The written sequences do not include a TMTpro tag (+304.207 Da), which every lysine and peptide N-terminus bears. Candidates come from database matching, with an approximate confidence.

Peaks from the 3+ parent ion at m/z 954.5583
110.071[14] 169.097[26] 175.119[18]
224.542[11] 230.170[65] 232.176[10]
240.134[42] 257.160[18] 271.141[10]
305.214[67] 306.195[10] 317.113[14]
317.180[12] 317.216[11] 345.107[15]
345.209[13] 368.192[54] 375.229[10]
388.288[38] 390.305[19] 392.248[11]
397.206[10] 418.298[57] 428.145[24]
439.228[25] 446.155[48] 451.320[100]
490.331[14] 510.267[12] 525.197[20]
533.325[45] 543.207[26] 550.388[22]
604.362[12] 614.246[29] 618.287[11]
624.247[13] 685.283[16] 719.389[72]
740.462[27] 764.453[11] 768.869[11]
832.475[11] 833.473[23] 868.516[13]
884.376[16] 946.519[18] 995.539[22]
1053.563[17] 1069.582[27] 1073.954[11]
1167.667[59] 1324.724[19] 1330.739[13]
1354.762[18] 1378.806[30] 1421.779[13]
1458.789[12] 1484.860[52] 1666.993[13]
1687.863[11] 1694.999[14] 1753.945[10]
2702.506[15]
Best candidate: IDADIYGKPIPTTQW[Trp->Kynurenin]VK (high, 90%)
Modified residues: oxidation to kynurenine on W15 | Chemical formula: C114[13C]21H216N24[15N]6O36 | Calculated monoisotopic mass: 2860.6520 Da | Explained intensity: 40% | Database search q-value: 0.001 | From protein: Titin (Ttn, A2ASS6) | Measured neutral mass: 2860.653 Da | Order not shown by the fragments: G7-K8, P9-I10, P11-T13
Explained peaks:
451.320  y1
550.388  y2
740.462  y3
868.516  y4
1167.667  y7
418.298  b1
533.325  b2
604.362  b3
719.389  b4
832.475  b5
995.539  b6
1484.860  b8
1694.999  b10
390.305  a1
1666.993  a10
618.287  int(PTTQW[Trp->Kynurenin])
305.214  cleaved tag

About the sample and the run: Sample from Mus musculus. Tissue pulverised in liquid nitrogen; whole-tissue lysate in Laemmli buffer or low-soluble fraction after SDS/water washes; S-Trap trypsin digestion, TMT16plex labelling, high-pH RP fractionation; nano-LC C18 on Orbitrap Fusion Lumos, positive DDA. The sample: strain: C57BL/6J; genotype: wild type; mixed in run: ages 6, 15, 24 and 30 months. The proteins were cleaved with trypsin. MS used: Orbitrap Fusion Lumos.